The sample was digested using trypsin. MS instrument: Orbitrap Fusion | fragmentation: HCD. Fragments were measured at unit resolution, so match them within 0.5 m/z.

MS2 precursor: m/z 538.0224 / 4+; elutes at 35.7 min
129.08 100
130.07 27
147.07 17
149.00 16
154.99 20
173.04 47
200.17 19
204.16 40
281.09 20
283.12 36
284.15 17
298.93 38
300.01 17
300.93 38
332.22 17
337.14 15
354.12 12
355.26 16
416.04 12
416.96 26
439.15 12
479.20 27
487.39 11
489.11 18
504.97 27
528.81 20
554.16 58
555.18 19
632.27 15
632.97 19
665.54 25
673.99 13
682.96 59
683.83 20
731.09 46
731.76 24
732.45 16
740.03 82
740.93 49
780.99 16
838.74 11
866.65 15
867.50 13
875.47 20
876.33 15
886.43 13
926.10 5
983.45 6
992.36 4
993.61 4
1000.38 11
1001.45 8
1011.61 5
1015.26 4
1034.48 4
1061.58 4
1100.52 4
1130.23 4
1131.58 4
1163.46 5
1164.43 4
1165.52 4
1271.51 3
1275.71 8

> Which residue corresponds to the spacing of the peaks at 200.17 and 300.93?
The residue mass of threonine (T) is 101.05, which matches the gap of 100.76.

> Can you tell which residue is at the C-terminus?
Lysine (K).

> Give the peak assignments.
147.07 y1 +K, 204.16 y2 +G, 332.22 y3 +K, 479.20 y4 +F, 354.12 y6++ +LD, 992.36 y9 +PGM, 632.27 y11++ +DR, 682.96 y12++ +T, 740.03 y13++ +N, 875.47 y16++ +GDV, 200.17 b2 +QA, 300.93 b3 +T, 886.43 b9, 129.08 y1-H2O, 1131.58 y10-NH3, 673.99 y12-H2O++, 731.09 y13-H2O++, 866.65 y16-H2O++, 283.12 b3-H2O, 439.15 b5-H2O, 554.16 b6-H2O, 983.45 b10-H2O, 555.18 b6-H2O 13C

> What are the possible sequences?
  QATVGDVNTDRPGMLDFKGK (99%)

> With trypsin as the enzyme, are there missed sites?
Cleavage was missed after K18, for a total of 1.

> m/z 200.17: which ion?
Peak at m/z 200.17, assigned b2: the first 2 residues (QA), charge 1+.

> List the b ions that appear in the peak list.
b2, b3 and b9.

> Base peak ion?
The peak at m/z 129.08 is y1-H2O: the last residue (K), charge 1+ after loss of water.